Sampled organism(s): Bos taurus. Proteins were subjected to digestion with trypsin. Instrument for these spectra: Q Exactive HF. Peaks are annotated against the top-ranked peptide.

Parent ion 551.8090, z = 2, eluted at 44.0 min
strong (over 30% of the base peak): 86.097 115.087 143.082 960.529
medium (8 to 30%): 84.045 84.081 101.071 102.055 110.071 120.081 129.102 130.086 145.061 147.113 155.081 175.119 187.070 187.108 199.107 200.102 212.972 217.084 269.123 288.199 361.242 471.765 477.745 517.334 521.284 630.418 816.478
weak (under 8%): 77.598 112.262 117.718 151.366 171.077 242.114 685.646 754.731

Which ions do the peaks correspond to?
m/z 147.113: y1+
m/z 361.242: y3+
m/z 517.334: y5+
m/z 630.418: y6+
m/z 816.478: y8+
m/z 960.529: y10+
m/z 143.082: b2+
m/z 200.102: b3+
m/z 129.102: y1-H2O+
m/z 130.086: y1-NH3+
m/z 471.765: y10-H2O++
m/z 269.123: b4-H2O+
m/z 115.087: a2+
m/z 145.061: internal GS
m/z 187.070: internal GE
m/z 84.045: imm(E-H2O)
m/z 84.081: imm(K-NH3)
m/z 86.097: imm(L/I)
m/z 102.055: imm(E)

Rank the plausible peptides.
{"AAGSGELGVTIK": "99%"}

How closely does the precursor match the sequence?
The calculated m/z comes out at 551.8088, for an error of +0.4 ppm.

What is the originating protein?
Filamin B (FLNB, E1BKX7), residues 481 to 492.

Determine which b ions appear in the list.
b2 and b3.

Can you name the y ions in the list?
y1, y3, y5, y6, y8 and y10.